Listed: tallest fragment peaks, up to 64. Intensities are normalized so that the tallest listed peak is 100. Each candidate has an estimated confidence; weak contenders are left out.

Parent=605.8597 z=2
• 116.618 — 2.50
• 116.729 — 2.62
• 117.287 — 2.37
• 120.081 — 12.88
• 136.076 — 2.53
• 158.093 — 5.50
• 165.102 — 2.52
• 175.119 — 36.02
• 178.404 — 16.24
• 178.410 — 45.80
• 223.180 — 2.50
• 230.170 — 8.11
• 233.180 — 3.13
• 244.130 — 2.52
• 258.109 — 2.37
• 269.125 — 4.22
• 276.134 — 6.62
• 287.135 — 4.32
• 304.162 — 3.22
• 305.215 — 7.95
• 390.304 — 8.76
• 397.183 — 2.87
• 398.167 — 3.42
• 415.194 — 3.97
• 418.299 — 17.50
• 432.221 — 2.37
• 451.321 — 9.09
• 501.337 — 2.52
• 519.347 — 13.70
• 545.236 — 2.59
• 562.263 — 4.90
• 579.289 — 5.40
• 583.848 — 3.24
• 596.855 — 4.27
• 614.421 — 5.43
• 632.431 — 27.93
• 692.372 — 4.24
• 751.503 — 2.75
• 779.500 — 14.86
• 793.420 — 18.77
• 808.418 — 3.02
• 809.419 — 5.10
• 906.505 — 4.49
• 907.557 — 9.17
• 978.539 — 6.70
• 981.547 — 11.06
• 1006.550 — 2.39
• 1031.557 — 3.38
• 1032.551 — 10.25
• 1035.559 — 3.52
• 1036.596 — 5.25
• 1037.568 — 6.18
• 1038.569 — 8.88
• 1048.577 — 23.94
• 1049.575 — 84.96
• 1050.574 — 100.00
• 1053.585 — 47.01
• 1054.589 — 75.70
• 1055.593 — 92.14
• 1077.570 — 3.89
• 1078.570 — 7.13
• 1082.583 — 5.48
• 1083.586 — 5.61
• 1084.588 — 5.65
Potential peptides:
- (+304.21)-ITIFQER (prob. 0.99)
Precursor mass error: +0.5 ppm
Bonds covered: 6 of 6
From protein: Glyceraldehyde-3-phosphate dehydrogenase (GAPDH, P04406)
Measured neutral mass: 1209.705 Da
Order taken from the database: none
Matched peaks: 175.119 [y1]; 304.162 [y2]; 432.221 [y3]; 579.289 [y4]; 692.372 [y5]; 793.420 [y6]; 418.299 [b1]; 519.347 [b2]; 632.431 [b3]; 779.500 [b4]; 907.557 [b5]; 1036.596 [b6]; 158.093 [y1-NH3]; 287.135 [y2-NH3]; 415.194 [y3-NH3]; 562.263 [y4-NH3]; 501.337 [b2-H2O]; 614.421 [b3-H2O]; 390.304 [a1]; 751.503 [a4]; 596.855 [precursor-H2O^2]; 120.081 [imm. F]; 305.215 [whole tag]

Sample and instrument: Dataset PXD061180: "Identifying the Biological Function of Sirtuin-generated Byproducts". Sampled organism(s): Homo sapiens. The sample: strain: HCT116; material: cell lysate; extract: soluble fraction after 48-58 °C heat gradient; multiplexed treatments: water control, O-acetyl-ADP-ribose, ADP-ribose, nicotinamide, NAD, AMP (1 mM each). Proteolysis was carried out with trypsin. How were the spectra acquired? On Orbitrap Fusion Lumos, using HCD.